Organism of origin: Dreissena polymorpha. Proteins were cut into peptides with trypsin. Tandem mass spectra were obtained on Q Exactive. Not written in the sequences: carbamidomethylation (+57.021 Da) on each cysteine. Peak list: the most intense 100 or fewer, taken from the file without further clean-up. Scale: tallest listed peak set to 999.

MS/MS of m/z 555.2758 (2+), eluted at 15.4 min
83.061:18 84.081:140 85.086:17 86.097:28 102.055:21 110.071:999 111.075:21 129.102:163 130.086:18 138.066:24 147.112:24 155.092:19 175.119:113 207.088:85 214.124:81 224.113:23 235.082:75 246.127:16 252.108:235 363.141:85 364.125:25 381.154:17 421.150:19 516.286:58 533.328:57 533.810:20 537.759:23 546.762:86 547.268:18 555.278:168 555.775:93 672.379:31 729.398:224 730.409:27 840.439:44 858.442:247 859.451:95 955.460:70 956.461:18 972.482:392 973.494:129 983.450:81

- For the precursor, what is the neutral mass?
  Subtract 1.00728 from the m/z and multiply the result by 2: 1108.537 Da.

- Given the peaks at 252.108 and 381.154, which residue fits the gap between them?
  Gap: 129.046 | Match: glutamate (E) | Residue mass: 129.043

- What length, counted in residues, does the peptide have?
  A total of 11 residues.

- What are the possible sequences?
  1. HNEGGVGNGLR, 99%

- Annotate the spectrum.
  immonium L/I	86.097
immonium E	102.055
immonium H	110.071
immonium H iso1	111.075
y1	175.119
a2	224.113
b2-NH3	235.082
b2	252.108
b3-H2O	363.141
b3-NH3	364.125
b3	381.154
b4-NH3	421.150
y5	516.286
precursor-NH3^2+	546.762
precursor-NH3^2+ iso1	547.268
precursor^2+	555.278
precursor^2+ iso1	555.775
y7	672.379
y8	729.398
y9-H2O	840.439
y9	858.442
y9 iso1	859.451
y10-NH3	955.460
y10-NH3 iso1	956.461
y10	972.482
y10 iso1	973.494